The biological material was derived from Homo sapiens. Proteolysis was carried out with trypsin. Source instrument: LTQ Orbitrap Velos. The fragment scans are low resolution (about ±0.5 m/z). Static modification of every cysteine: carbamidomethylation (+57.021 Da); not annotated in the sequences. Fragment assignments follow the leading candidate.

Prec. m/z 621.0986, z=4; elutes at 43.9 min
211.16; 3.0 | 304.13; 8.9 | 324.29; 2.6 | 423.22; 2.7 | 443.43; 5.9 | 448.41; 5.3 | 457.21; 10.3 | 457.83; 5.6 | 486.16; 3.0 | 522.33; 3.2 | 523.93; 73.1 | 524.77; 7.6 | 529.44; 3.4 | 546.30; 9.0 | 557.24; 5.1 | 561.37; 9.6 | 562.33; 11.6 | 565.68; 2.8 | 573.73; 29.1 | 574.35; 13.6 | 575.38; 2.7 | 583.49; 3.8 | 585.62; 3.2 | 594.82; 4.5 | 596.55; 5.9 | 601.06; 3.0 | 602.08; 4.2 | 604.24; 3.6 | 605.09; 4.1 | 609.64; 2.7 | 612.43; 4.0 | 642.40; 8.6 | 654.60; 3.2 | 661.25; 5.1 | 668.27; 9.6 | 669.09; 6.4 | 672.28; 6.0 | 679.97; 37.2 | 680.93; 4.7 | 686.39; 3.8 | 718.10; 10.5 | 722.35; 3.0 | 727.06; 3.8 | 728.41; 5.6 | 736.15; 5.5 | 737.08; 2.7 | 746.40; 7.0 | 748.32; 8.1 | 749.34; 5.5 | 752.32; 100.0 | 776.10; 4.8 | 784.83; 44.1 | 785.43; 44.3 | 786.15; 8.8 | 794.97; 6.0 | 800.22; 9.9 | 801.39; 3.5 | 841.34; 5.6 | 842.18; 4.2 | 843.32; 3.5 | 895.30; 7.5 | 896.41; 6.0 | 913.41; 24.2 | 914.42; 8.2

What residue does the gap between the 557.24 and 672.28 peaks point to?
Delta = 115.04; match: aspartate (D) (residue mass 115.03).

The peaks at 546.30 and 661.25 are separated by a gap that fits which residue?
Gap of 114.95 observed, consistent with residue mass 115.03 for aspartate (D).

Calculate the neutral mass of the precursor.
The value is 2480.365 Da, the product of (m/z − 1.00728) and 4.

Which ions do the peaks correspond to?
752.32,y20+++
523.93,y14+++
785.43,y14++
679.97,y12++
573.73,y10++
913.41,b8
562.33,b10++
718.10,b13++
457.21,b8++
561.37,y15+++
668.27,b12++
546.30,y4
304.13,y2
642.40,y17+++
914.42,b8 iso1
748.32,y6
672.28,b6
557.24,b5
661.25,y5
211.16,b2-NH3

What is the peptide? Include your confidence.
VKAEEDKIPLLVVGNKSDLEER [secure]

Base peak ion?
Identity of m/z 752.32: y20+++ - the last 20 residues (AEEDKIPLLVVGNKSDLEER), charge 3+.